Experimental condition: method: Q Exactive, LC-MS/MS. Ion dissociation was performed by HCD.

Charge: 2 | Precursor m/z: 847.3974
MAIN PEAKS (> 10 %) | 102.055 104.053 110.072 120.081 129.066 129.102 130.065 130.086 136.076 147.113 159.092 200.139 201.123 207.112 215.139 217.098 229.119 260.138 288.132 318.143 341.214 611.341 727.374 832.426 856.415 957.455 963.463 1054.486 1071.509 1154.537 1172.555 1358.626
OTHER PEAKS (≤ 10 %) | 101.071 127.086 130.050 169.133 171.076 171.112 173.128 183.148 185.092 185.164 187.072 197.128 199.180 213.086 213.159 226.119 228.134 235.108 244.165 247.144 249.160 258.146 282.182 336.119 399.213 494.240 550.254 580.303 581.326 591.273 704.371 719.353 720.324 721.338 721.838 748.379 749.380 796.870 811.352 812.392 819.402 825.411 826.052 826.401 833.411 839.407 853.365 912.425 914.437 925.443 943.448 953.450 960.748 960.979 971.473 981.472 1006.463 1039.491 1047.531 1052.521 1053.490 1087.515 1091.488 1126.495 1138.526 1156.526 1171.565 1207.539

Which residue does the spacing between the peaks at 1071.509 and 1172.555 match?
The observed gap, 101.046, agrees with the residue mass of threonine (T), 101.048.

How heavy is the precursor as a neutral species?
Taking the proton mass 1.00728 off the m/z and then multiplying by 2 gives 1692.780 Da.

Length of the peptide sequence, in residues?
Length: 13 residues.

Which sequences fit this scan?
{"FSTWTNTEFRYLE": 0.99}

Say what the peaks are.
y4 at 580.303 | y5 at 727.374 | y6 at 856.415 | y7 at 957.455 | y8 at 1071.509 | y9 at 1172.555 | y10 at 1358.626 | b2 at 235.108 | y1-H2O at 130.050 | y6-NH3 at 839.407 | y8-H2O at 1053.490 | y8-NH3 at 1054.486 | y9-H2O at 1154.537 | y11-H2O²⁺ at 721.338 | y11-NH3²⁺ at 721.838 | b2-H2O at 217.098 | b3-H2O at 318.143 | a2 at 207.112 | internal-TW-CO at 260.138 | internal-TW at 288.132 | imm. E at 102.055 | imm. F at 120.081 | imm. Y at 136.076 | imm. W at 159.092